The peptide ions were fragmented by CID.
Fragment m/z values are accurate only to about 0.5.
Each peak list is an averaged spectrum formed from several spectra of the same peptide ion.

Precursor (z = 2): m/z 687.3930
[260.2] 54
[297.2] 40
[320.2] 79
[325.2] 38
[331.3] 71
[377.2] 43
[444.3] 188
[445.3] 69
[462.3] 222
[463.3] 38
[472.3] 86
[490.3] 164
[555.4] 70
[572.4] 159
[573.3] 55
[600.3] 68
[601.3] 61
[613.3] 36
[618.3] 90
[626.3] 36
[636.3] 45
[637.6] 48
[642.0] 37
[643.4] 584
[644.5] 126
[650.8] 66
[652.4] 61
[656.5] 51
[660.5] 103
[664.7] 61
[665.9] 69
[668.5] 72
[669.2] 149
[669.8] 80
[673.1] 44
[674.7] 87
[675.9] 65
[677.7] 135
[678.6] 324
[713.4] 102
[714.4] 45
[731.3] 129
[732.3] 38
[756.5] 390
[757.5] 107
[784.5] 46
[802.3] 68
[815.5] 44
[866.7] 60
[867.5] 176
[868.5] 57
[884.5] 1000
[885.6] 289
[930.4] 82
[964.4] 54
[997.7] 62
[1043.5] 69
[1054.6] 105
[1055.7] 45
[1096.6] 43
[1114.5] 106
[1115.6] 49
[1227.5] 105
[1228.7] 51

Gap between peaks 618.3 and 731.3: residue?
For a gap of 113.0, the match is leucine or isoleucine (L/I), with residue mass 113.1.

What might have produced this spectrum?
FGDGIQIAQLALK (firm)

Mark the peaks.
ion	m/z
y(2)	260.2
b(3)	320.2
y(3)	331.3
b(4)	377.2
y(4)	444.3
y(4) isotope	445.3
a(5)	462.3
b(5)-H2O	472.3
b(5)	490.3
y(5)-NH3	555.4
y(5)	572.4
y(5) isotope	573.3
b(6)-H2O	600.3
b(6)	618.3
y(6)-NH3	626.3
y(6)	643.4
y(6) isotope	644.5
precursor-H2O++	678.6
b(7)-H2O	713.4
b(7)	731.3
b(7) isotope	732.3
y(7)	756.5
y(7) isotope	757.5
b(8)-H2O	784.5
b(8)	802.3
y(8)-NH3	867.5
y(8)-NH3 isotope	868.5
y(8)	884.5
y(8) isotope	885.6
b(9)	930.4
y(9)	997.7
b(10)	1043.5
y(10)	1054.6
y(10) isotope	1055.7
b(11)-H2O	1096.6
b(11)	1114.5
b(11) isotope	1115.6
b(12)	1227.5
b(12) isotope	1228.7

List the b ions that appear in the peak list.
b3, b4, b5, b6, b7, b8, b9, b10, b11 and b12.

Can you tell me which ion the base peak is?
Assignment for m/z 884.5: y(8), i.e. the last 8 residues (QIAQLALK), charge 1+.